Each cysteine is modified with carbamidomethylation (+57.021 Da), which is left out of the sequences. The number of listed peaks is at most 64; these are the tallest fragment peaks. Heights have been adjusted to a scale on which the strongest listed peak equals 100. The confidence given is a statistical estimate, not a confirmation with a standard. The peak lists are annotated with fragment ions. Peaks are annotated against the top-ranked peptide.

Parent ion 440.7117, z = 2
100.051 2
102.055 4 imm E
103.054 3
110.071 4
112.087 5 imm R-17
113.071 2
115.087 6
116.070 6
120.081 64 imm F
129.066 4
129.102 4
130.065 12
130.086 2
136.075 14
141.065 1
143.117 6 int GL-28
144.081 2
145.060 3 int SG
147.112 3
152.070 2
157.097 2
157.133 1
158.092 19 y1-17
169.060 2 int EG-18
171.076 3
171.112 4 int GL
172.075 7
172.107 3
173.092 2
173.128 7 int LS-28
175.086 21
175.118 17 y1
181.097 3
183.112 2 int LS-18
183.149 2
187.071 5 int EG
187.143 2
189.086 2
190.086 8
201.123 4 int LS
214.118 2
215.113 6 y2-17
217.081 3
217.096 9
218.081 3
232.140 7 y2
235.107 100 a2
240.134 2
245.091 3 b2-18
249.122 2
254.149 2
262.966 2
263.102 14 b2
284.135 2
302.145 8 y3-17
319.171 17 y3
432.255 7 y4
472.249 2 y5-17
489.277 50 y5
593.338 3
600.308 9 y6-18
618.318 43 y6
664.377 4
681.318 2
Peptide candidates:
#1 DFEGLSGR (0.99)
Modified residues: none
Monoisotopic mass: 879.4086 Da
Precursor error: +0.2 ppm
Cleavages seen: 6 of 7
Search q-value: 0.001
Protein's organism: Brugia malayi
Order not shown by the fragments: D1-F2

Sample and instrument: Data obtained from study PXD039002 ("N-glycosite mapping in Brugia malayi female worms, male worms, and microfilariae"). organism=Brugia malayi. Conditions of this sample: material: microfilariae; time: microfilariae; treatment: PNGase F deglycosylation in 18O water; extract: total tryptic peptides (no enrichment). Proteolytic enzyme: trypsin. The instrument was Q Exactive, and the fragmentation method was HCD.